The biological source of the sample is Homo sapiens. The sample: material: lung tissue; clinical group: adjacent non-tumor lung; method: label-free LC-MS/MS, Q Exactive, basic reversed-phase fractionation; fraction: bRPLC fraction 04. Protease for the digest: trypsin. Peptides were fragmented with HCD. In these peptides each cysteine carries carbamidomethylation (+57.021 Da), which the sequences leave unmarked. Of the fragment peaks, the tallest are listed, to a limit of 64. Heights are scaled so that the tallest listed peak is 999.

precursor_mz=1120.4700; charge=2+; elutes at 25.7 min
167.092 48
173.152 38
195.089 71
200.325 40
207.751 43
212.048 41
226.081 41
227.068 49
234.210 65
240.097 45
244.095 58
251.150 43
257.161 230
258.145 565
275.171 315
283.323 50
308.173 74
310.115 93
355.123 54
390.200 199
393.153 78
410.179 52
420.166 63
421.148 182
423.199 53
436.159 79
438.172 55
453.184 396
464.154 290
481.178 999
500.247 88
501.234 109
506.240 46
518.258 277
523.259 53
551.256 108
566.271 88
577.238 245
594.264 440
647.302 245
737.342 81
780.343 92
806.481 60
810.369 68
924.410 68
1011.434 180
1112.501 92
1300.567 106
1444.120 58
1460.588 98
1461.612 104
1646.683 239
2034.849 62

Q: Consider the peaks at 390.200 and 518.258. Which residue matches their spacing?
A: For a gap of 128.058, the match is glutamine (Q), with residue mass 128.059.

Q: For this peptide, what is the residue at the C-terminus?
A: Residue: lysine (K).

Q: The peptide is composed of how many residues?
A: Number of residues: 18.

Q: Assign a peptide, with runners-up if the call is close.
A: [+43.0058]-QDGHLWCSTTSNYEQDQK
Match confidence: 99%
Next best: none

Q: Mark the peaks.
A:
275.171	y2
390.200	y3
518.258	y4
647.302	y5
810.369	y6
924.410	y7
1011.434	y8
1112.501	y9
1300.567	y11
1460.588	y12
1646.683	y13
481.178	b4
594.264	b5
780.343	b6
257.161	y2-H2O
258.145	y2-NH3
500.247	y4-H2O
501.234	y4-NH3
464.154	b4-NH3
577.238	b5-NH3
453.184	a4
566.271	a5
167.092	GH-CO internal
195.089	GH internal
244.095	QD internal
251.150	HL internal
308.173	GHL internal
310.115	DGH internal
423.199	DGHL internal